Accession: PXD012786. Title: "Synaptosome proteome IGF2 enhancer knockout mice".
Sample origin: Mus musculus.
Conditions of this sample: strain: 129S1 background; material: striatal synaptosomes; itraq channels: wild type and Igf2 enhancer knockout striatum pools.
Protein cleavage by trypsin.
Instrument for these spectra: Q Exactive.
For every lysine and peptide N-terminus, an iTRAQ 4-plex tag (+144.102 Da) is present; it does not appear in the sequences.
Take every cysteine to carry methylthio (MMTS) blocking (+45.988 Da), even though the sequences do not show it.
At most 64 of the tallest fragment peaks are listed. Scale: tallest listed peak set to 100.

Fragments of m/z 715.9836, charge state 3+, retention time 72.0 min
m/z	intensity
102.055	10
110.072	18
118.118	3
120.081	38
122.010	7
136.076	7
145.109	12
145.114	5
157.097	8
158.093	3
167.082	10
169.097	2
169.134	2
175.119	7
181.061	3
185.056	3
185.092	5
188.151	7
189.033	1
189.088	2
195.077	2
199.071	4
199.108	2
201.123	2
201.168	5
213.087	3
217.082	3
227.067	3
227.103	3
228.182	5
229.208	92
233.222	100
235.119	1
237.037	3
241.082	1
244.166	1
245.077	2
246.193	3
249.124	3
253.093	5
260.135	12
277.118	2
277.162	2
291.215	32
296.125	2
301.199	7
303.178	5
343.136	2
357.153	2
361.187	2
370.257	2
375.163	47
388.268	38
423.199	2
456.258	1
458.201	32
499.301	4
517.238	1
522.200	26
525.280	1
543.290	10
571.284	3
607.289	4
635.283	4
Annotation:
y1	291.215
y2	388.268
b1	260.135
b2	375.163
b3	522.200
b4	635.283
y2-H2O	370.257
y3-H2O	499.301
b2-H2O	357.153
b3-CH4SO	458.201
b4-CH4SO	571.284
a4	607.289
E immonium	102.055
F immonium	120.081
intact tag	145.109
Best candidate: DDM(+15.99)IFEDCGNVPSEPK, 0.90
Calculated monoisotopic mass: 2144.9308 Da; Cleavages seen: 6 of 15; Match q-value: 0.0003; Source protein: Sodium/potassium-transporting ATPase subunit beta-1 (Atp1b1, P14094); Position in protein: 119-134; Stretches of unproven order: F5-E14